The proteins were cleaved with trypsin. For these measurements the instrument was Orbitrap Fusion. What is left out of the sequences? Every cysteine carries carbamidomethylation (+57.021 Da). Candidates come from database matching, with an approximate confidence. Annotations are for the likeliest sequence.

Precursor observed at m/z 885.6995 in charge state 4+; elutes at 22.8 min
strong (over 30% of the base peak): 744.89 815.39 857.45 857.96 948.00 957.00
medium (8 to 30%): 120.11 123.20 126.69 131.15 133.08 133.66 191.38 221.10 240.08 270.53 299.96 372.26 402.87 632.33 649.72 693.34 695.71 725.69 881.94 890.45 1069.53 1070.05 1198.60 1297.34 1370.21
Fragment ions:
y3 372.26
y8 890.45
b14^2+ 744.89
b16^2+ 857.45
b20^2+ 1069.53
y12-NH3^2+ 693.34
b16^2+ isotope 857.96
Peptide call: APPRPHKAPAQHAEPQPTPEQQQQSSESQPKK
Estimated probability: 60%
Measured neutral mass: 3538.769 Da